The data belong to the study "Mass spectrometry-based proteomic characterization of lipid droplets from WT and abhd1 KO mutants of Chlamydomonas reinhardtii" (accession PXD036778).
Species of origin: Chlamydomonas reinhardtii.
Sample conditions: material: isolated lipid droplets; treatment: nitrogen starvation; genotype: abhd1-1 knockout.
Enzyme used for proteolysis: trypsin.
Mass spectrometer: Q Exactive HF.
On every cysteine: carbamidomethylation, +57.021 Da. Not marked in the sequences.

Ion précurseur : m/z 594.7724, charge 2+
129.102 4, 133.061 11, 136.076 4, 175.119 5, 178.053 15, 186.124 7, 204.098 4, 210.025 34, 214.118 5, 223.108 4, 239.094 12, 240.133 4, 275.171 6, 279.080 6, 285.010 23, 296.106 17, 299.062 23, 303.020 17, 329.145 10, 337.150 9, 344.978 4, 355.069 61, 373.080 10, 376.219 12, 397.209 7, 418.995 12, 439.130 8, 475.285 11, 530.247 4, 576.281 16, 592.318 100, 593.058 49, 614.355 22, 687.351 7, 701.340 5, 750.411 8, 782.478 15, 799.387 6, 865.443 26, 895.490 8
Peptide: CYDFQVTGAK, 99%
PTMs: only the fixed ones | Mass error: +1.8 ppm | Intensity explained: 16% | Cleavages seen: 5 of 9 | Organism: Chlamydomonas reinhardtii | Precursor neutral mass: 1187.530 Da | Order taken from the database: C1-Y2, F4-Q5, G8-K10
Peak labels: y8+ (865.443) | a2+ (296.106) | y4+ (376.219) | y5+ (475.285) | b3+ (439.130) | y7+ (750.411) | y3+ (275.171) | y1-H2O+ (129.102) | imm Y (136.076)